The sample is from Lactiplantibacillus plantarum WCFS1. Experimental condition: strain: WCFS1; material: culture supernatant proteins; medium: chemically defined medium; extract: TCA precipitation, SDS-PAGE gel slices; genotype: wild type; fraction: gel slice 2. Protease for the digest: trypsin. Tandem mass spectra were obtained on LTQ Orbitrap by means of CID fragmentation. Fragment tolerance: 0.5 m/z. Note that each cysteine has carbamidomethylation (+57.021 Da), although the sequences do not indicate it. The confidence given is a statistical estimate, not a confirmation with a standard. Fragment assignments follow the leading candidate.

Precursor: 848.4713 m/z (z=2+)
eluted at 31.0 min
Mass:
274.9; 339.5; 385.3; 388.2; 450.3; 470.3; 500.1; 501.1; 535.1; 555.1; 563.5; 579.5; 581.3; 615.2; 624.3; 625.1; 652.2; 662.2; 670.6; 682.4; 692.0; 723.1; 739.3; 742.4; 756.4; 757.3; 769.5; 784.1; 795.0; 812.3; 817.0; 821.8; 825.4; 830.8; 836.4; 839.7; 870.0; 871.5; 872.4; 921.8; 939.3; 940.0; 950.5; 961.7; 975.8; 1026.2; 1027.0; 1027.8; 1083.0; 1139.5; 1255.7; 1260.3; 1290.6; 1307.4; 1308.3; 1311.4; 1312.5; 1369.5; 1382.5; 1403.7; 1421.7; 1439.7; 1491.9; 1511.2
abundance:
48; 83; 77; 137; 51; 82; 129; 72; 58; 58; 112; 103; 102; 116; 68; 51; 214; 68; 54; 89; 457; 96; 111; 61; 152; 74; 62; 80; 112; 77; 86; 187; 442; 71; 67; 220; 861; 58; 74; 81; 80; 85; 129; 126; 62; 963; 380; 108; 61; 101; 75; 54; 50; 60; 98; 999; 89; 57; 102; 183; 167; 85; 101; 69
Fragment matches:
- y3 +AGK, 274.9
- y4 +I, 388.2
- y8, 825.4
- y9 +N, 939.3
- y9²⁺, 470.3
- y10 +S, 1026.2
- y11 +L, 1139.5
- y13 +N[+0.9840]G, 1311.4
- y14 +A, 1382.5
- y14²⁺, 692.0
- y15²⁺ +E, 756.4
- b4, 385.3
- b5 +N[+0.9840], 500.1
- b9, 871.5
- b14, 1421.7
- b7-H2O, 652.2
- b8-H2O, 739.3
- b10-H2O, 950.5
- b13-H2O, 1290.6
- b14-H2O, 1403.7
- prec-H2O²⁺, 839.7
- y13 M+1, 1312.5
Suggested sequence: IAEAN[+0.9840]GLSNPNLIIAGK
How sure: confident
Theoretical neutral mass: 1694.9203 Da
Share of listed intensity explained: 53%
Taxon: Lactiplantibacillus plantarum
Precursor neutral mass: 1694.928 Da
Order not fixed by the main ion series: I1-A2, P10-I13, A15-K17